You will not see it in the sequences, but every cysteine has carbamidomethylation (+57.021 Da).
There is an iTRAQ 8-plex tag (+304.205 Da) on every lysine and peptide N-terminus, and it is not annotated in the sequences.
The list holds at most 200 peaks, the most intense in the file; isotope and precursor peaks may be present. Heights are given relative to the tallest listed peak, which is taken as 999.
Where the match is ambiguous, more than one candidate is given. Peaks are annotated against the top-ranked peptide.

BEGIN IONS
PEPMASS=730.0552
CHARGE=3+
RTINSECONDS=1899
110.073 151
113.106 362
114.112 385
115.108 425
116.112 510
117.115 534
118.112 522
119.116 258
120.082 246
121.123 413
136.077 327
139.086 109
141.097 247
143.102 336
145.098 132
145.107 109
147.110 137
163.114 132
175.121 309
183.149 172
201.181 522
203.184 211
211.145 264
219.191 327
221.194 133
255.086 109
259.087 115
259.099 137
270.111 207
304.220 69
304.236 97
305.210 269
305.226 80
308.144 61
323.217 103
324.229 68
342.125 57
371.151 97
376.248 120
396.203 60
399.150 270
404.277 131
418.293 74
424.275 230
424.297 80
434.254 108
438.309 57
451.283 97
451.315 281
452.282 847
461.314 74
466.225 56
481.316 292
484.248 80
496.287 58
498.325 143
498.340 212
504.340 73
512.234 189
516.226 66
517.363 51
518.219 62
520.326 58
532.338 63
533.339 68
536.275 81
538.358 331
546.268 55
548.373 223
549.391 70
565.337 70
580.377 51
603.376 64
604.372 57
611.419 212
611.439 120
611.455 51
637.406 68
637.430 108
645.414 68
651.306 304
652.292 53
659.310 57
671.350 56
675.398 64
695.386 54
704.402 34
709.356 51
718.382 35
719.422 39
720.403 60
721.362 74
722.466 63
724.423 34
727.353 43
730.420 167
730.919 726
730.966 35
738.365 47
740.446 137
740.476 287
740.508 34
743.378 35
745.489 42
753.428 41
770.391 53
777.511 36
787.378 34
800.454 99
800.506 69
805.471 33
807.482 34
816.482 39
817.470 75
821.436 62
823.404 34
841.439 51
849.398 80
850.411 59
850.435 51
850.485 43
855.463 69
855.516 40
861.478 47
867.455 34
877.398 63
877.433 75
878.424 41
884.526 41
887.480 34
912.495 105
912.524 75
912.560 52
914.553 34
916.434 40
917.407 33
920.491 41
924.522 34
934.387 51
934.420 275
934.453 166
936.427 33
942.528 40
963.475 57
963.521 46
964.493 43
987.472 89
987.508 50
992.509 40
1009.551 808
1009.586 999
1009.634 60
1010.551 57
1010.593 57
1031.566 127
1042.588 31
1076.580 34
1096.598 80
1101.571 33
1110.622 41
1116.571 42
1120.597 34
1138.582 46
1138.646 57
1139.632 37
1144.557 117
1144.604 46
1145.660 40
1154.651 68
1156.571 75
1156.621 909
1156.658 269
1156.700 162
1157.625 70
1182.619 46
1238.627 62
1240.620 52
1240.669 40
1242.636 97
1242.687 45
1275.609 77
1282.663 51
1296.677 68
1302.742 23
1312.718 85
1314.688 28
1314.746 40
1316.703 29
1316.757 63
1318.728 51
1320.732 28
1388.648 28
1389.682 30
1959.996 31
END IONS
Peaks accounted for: y1 +K = 451.315, y2 +S = 538.358, y3 +V = 637.406, b1 +A = 376.248, b2 +C = 536.275, b3 +D = 651.306, b5 +PE = 877.398, b6 +G = 934.420, b8 +PL = 1144.557, b9 +M = 1275.609, imm Y = 136.077, tag ion = 305.210, reporter = 113.106, reporter = 114.112, reporter = 115.108, reporter = 116.112, reporter = 117.115, reporter = 118.112, reporter = 119.116, reporter = 121.123
Candidate peptides: {"ACDPEGPLMLYVSK": "fairly high"}
PTMs: only the fixed ones
Formula: C83[13C]14H158N22[15N]2O28S2
Calculated mass: 2187.1529 Da
Mass error: -4.2 ppm
Intensity explained: 23%
Cleavages seen: 10 of 13
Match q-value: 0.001
Neutral mass: 2187.144 Da
Residues the ladder does not order: P4-E5, P7-L8, L10-Y11

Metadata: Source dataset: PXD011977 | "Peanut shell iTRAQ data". Organism of origin: Arachis hypogaea. Peptides were generated by digestion with trypsin. Instrument = TripleTOF 5600.